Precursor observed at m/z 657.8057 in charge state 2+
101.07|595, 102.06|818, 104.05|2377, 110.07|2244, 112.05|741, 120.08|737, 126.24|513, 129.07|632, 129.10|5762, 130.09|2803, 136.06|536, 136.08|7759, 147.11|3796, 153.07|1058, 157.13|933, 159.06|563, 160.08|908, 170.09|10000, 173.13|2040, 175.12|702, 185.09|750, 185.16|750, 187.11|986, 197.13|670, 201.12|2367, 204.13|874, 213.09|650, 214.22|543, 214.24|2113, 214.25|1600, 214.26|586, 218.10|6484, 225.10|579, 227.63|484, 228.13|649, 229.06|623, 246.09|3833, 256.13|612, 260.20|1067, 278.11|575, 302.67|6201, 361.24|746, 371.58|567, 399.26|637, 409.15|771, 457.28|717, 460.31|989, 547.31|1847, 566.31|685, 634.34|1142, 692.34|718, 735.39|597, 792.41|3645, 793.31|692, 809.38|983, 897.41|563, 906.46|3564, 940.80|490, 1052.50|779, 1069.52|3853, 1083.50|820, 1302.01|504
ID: NMYNGTSGSE[Methyl]LK
Confidence in the match: highly likely, 85%
Modified residues: methylation on E10; Chemical formula: C54H87N15O21S; Calculated mass: 1313.5922 Da; Error: +3.6 ppm; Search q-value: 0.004; Observed mass: 1313.597 Da
Fragment ions: 104.05 (imm M), 129.10 (y1-H2O+), 130.09 (y1-NH3+), 136.08 (imm Y), 147.11 (y1+), 218.10 (a2+), 229.06 (b2-NH3+), 246.09 (b2+), 260.20 (y2+), 278.11 (int(YN)), 409.15 (b3+), 547.31 (y5+), 634.34 (y6+), 735.39 (y7+), 792.41 (y8+), 906.46 (y9+), 1069.52 (y10+)

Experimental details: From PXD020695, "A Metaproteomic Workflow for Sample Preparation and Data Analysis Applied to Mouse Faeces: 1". Sample conditions: organism: mouse gut metagenome; material: faeces. The peptides come from proteins digested with trypsin. Instrument: Q Exactive HF (fragmentation by HCD).